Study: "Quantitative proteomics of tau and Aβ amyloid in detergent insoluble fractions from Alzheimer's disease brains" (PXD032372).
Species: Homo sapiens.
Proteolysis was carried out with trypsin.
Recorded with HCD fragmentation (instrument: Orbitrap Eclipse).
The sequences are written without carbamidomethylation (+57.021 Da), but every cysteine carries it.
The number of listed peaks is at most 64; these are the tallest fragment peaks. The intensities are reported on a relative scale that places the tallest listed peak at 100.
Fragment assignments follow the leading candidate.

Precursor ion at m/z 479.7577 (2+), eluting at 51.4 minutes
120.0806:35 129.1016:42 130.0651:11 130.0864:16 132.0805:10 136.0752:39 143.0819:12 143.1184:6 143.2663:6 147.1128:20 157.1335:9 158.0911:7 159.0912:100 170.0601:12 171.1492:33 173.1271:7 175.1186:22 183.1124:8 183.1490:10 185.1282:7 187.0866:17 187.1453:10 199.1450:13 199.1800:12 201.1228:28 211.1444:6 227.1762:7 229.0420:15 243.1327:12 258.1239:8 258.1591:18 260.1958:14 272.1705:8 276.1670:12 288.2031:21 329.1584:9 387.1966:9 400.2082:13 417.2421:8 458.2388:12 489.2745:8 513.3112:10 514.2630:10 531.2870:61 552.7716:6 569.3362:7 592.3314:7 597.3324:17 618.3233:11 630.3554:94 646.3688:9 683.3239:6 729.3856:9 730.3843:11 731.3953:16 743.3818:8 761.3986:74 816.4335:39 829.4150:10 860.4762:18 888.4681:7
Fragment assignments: 175.1186 y1 +R | 288.2031 y2 +I | 417.2421 y3 +E | 531.2870 y4 +N | 630.3554 y5 +V | 816.4335 y6 +W | 143.0819 b2 +AA | 329.1584 b3 +W | 158.0911 y1-NH3 | 514.2630 y4-NH3 | 400.2082 y6-NH3²⁺ | 159.0912 imm(W)
First choice: AAWVNEIR (very high, 99%)
Modified residues: none
Elemental formula: C43H67N13O12
Cleavages seen: 6 of 7
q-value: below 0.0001
From protein: Guanine nucleotide exchange factor DBS (MCF2L, O15068)
Precursor neutral mass: 957.501 Da